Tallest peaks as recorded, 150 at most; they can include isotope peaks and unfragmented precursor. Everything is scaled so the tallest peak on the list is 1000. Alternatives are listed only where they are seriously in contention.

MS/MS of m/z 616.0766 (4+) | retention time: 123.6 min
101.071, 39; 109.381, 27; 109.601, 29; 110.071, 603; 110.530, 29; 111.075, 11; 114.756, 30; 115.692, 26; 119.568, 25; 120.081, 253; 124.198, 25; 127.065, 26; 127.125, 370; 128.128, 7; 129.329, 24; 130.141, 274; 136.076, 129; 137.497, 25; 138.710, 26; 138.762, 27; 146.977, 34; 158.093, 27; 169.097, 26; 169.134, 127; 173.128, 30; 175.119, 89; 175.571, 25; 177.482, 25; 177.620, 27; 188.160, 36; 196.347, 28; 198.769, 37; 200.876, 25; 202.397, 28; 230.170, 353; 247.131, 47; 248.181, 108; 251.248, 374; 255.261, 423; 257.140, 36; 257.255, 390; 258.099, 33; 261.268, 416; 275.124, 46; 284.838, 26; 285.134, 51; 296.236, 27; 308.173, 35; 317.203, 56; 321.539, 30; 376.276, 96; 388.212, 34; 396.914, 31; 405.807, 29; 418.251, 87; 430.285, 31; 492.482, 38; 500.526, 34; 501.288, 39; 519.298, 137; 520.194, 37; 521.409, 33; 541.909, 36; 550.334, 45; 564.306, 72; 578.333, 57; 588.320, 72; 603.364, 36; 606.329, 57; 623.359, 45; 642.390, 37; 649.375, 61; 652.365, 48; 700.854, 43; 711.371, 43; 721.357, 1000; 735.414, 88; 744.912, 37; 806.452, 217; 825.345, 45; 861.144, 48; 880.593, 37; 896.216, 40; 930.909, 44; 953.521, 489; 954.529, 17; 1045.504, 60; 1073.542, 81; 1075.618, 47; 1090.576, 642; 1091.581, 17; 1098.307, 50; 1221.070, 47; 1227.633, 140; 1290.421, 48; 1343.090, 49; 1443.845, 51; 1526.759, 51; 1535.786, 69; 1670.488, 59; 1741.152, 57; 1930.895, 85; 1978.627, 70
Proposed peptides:
* (tmt)-STTSDPVFGIHHFAGQVLYR: secure
Molecular formula: C110[13C]4H170N29[15N]O31
Theoretical neutral mass: 2460.2753 Da
Matched intensity: 56%
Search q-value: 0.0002
Fragment annotation:
Imm-Q: 101.071
Imm-H: 110.071
Imm-H+i: 111.075
Imm-F: 120.081
reporter ion: 127.125
reporter ion: 128.128
reporter ion: 130.141
Imm-Y: 136.076
y1-NH3: 158.093
y1: 175.119
intact tag: 230.170
internal-HH-CO: 247.131
internal-HF-CO: 257.140
internal-HH: 275.124
internal-HF: 285.134
internal-GIH: 308.173
b1: 317.203
internal-IHH: 388.212
b2: 418.251
b3-H2O: 501.288
b3: 519.298
y4: 550.334
a4: 578.333
b4-H2O: 588.320
b4: 606.329
b5: 721.357
y6: 735.414
y7: 806.452
y8: 953.521
y8+i: 954.529
y9: 1090.576
y9+i: 1091.581
y10: 1227.633

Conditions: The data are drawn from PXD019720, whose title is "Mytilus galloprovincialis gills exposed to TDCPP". Species: Mytilus galloprovincialis. Sample details: run type: fraction series; material: gills; mixed conditions: control, solvent control (acetone) and TDCPP 10 µg/L at 7 and 28 days; extract: high pH reversed-phase peptide fraction; fraction: fraction 7. Peptides were generated by digestion with trypsin. MS/MS acquired on LTQ Orbitrap Elite.